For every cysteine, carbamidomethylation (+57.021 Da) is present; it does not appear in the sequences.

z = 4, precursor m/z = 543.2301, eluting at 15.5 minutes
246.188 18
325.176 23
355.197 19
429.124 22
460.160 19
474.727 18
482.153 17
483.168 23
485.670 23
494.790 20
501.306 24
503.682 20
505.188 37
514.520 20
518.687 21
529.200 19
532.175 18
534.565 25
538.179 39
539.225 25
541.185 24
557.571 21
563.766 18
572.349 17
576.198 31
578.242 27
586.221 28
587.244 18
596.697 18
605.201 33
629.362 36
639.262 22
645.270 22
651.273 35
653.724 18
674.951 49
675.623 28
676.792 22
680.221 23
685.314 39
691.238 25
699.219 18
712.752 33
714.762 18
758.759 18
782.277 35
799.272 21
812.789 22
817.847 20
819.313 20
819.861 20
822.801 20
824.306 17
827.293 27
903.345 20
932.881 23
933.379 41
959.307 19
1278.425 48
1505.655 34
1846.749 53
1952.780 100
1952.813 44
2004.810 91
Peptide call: FASDDEHDEHDENGATGPVK (highly likely, 90%)
Chemical formula: C89H128N26O38 | Calculated mass: 2168.8883 Da | Explained intensity: 26% | Bond coverage: 8 of 19 | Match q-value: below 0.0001 | Observed mass: 2168.891 Da
Fragment assignments: internal TGPV (355.197), y5+ (501.306), b13+++ (514.520), y6+ (572.349), y7+ (629.362), y18+++ (651.273), y19+++ (674.951), y15++ (817.847), y17++ (932.881), y17++ M+1 (933.379), y14+ (1505.655), y17-H2O+ (1846.749), y19-H2O+ (2004.810)

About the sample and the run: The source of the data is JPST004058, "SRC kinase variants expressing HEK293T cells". Source species: Homo sapiens. The sample: strain: HEK293T; material: cell lysate; extract: TiO2 phosphopeptide enrichment. Digestion: trypsin.